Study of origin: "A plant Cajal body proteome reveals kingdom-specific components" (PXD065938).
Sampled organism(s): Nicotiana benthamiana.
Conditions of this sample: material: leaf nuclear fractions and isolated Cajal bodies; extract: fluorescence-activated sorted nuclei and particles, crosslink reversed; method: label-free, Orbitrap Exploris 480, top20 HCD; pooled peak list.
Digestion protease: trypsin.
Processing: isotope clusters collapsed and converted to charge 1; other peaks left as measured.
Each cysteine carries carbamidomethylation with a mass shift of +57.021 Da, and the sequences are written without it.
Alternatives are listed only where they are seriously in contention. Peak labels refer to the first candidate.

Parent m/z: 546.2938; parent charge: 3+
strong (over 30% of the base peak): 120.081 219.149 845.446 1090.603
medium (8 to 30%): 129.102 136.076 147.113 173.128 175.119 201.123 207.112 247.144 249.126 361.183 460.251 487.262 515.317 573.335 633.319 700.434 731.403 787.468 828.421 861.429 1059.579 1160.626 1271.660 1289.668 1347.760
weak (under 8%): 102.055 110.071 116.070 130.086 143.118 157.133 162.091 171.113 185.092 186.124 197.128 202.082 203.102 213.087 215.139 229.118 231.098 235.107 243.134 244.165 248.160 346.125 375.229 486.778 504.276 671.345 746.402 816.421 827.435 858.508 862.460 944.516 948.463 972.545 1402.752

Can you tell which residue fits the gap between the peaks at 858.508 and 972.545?
A residue mass of 114.043, that of asparagine (N), matches the observed gap of 114.037.

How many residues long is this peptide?
It contains 16 residues.

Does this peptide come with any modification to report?
No modifications to list.

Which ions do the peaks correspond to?
imm E 102.055 | y2-NH3++ 116.070 | imm F 120.081 | y1-H2O+ 129.102 | y1-NH3+ 130.086 | y1+ 147.113 | y4-NH3++ 201.123 | a2+ 207.112 | b2+ 235.107 | y2+ 248.160 | y10++ 486.778 | y5+ 515.317 | y7+ 700.434 | y8+ 787.468 | y9+ 858.508 | y10+ 972.545 | y11+ 1059.579 | y12+ 1160.626 | y13-H2O+ 1271.660 | y13+ 1289.668 | y14+ 1402.752

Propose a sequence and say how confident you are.
1. FSIETSNASGKPGITK [0.90]

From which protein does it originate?
Uncharacterized protein LOC104225914 isoform X1 (LOC104225914, A0A1U7WN52, Nicotiana sylvestris), residues 1135 to 1150 (shared; other genes: 2).

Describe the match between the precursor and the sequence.
The calculated m/z equals 546.2895; accordingly, the error equals +7.8 ppm.

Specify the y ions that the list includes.
y1, y2, y5, y7, y8, y9, y10, y11, y12, y13 and y14.

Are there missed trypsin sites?
Count: 0.